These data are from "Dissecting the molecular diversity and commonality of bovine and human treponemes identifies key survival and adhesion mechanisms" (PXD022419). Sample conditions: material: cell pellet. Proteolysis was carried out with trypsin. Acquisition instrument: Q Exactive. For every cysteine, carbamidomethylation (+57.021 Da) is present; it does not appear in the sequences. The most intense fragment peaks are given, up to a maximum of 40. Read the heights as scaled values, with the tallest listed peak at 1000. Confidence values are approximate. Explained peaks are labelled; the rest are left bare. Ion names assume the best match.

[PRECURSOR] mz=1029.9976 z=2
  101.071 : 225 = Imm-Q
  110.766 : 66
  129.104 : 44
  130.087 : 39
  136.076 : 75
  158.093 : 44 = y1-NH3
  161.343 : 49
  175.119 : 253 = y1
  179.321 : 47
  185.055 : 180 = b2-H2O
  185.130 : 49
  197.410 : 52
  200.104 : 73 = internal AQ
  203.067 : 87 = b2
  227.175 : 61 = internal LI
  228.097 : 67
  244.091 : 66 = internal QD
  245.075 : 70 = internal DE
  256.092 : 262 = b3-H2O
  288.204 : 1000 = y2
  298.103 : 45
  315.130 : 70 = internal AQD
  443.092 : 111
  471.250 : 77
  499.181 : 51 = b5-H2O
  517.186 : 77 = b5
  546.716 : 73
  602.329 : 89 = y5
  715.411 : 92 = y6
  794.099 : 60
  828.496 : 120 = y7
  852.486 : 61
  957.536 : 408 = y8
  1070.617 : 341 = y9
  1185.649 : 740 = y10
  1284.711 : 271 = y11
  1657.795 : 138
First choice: DSAQDEEVDIELIQADLR
Match probability: 99%
Close rivals: none found
Mods: none | Elemental formula: C85H139N23O36 | Calculated monoisotopic mass: 2057.9753 Da | Explained intensity: 81% | Bonds covered: 11 of 17 | Order taken from the database: D1-S2, A3-D5, Q14-D16